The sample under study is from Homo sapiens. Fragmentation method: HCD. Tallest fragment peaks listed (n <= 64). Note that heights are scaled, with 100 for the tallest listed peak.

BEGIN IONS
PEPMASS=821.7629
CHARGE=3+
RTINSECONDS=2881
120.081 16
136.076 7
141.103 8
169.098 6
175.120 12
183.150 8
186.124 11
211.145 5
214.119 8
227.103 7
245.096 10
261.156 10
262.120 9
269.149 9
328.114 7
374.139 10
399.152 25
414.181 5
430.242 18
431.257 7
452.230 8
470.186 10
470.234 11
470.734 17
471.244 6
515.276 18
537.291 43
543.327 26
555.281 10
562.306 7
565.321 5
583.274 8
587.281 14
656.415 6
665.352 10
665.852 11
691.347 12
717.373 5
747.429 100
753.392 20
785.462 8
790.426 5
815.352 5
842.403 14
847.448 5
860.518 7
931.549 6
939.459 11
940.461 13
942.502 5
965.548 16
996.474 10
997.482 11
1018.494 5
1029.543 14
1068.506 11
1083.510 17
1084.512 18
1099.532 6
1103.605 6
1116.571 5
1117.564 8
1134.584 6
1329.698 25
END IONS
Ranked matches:
#1 FNSTLNTSGLVPEGDALPIPGAHR (probable)
Modifications: none; Chemical formula: C108H171N31O35; Monoisotopic mass: 2462.2554 Da; Explained intensity: 48%
Labelled peaks: y1 +R at 175.120, y5 at 537.291, y5^2 at 269.149, y7 +PI at 747.429, y8 +L at 860.518, y9 +A at 931.549, y11 +GD at 1103.605, y13 +PE at 1329.698, y13^2 at 665.352, b2 +FN at 262.120, b11 at 1134.584, y10-NH3 at 1029.543, y10-NH3^2 at 515.276, b2-NH3 at 245.096, b10-NH3 at 1018.494, b11-H2O at 1116.571, b11-NH3 at 1117.564, internal LP-CO at 183.150, internal LP at 211.145, internal PE at 227.103, internal PEGD at 399.152, internal PEGDAL at 583.274, Imm-F at 120.081, y13^2+i at 665.852